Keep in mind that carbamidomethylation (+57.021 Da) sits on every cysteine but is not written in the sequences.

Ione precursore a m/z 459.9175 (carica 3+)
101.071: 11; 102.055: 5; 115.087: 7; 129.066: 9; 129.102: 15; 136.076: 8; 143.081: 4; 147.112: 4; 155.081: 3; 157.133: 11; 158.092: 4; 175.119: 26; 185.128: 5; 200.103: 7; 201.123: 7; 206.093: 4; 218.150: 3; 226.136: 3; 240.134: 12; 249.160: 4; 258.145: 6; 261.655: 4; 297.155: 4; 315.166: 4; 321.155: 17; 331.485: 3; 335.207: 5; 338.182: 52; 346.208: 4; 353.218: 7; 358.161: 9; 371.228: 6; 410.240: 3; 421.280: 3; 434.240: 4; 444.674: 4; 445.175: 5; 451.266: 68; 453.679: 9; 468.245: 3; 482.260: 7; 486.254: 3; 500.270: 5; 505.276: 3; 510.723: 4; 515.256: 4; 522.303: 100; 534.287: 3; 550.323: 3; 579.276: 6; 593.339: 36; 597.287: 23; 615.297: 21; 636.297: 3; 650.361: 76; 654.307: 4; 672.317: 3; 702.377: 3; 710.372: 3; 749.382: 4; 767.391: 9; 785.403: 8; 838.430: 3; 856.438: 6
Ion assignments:
- y1, 175.119
- y2, 338.182
- y3, 451.266
- y3^2, 226.136
- y4, 522.303
- y4^2, 261.655
- y5, 593.339
- y6, 650.361
- b2, 258.145
- b3, 371.228
- b4, 500.270
- b5, 615.297
- b7, 785.403
- b8, 856.438
- y1-NH3, 158.092
- y2-NH3, 321.155
- y3-NH3, 434.240
- y4-NH3, 505.276
- b2-H2O, 240.134
- b3-H2O, 353.218
- b4-H2O, 482.260
- b5-H2O, 597.287
- b6-H2O, 710.372
- b7-H2O, 767.391
- b8-H2O, 838.430
- a1, 102.055
- internal GA-CO, 101.071
- internal AA-CO, 115.087
- internal GA, 129.066
- internal AA, 143.081
- internal AL-CO, 157.133
- internal AL, 185.128
- internal GAA, 200.103
- internal LED, 358.161
- internal KLED, 486.254
- imm. Y, 136.076
Leading candidate: EKLEDLGAALYR (99%)
Modified residues: none
Formula: C61H100N16O20
Calculated monoisotopic mass: 1376.7300 Da
Backbone bonds with an ion: 10 of 11
Source protein: Inactive ADP-ribosyltransferase ARH2 (ADPRHL1, Q8NDY3)
Taxon: Homo sapiens
Order not fixed by the main ion series: E1-K2

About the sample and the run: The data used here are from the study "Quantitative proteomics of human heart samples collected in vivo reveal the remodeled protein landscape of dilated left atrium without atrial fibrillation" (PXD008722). Sample: Homo sapiens. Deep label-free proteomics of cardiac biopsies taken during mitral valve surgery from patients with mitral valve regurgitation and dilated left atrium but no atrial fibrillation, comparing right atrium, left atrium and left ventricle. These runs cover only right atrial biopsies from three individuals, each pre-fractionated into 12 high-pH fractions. The sample: material: right atrium biopsy; clinical group: mitral valve regurgitation; fraction: 1. The peptides come from proteins digested with trypsin. The measurements used Q Exactive as the mass spectrometer and HCD for fragmentation.